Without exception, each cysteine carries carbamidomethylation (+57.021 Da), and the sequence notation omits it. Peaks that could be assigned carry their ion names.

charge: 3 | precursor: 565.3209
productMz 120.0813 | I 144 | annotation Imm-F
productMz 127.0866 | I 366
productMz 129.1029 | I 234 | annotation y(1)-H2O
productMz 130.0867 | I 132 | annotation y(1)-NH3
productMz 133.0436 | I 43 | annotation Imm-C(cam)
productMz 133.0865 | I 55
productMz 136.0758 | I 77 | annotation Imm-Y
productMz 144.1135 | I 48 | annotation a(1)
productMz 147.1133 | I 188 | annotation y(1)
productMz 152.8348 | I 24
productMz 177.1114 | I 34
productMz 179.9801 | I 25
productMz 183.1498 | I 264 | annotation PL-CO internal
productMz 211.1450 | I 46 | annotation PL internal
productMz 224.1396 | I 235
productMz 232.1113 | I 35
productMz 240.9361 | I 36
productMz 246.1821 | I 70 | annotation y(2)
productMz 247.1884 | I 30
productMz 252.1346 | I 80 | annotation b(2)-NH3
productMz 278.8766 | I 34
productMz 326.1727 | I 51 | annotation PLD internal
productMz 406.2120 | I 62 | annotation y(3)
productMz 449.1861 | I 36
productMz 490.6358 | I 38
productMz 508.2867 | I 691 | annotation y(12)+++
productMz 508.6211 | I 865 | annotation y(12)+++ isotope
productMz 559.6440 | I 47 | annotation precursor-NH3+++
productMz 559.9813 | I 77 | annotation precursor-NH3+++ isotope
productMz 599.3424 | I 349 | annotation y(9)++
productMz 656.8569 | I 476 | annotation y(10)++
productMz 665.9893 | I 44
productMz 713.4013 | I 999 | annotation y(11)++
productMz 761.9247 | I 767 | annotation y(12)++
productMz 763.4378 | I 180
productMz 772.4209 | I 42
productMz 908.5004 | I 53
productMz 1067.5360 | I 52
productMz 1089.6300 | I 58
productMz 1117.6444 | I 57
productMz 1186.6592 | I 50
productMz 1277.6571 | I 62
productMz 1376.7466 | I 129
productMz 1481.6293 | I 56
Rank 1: (+43.01)-KPLDLFRLYVCVK - 0.95
Modifications: carbamylation on the N-terminus; Elemental formula: C79H128N20O19S; Precursor mass error: +1.4 ppm; Share of listed intensity explained: 77%; Cleavages seen: 7 of 12; Protein: AT-rich interactive domain-containing protein 1B (ARID1B, Q8NFD5); Protein positions: 1166-1178; Taxon: Homo sapiens

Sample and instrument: Species sampled: Homo sapiens. Recorded for this sample: strain: U2OS; treatment: hydroxyurea; time: 2 h; extract: His10-SUMO-2 conjugate purification (denaturing). The digesting enzyme was trypsin. Fragmentation used: HCD.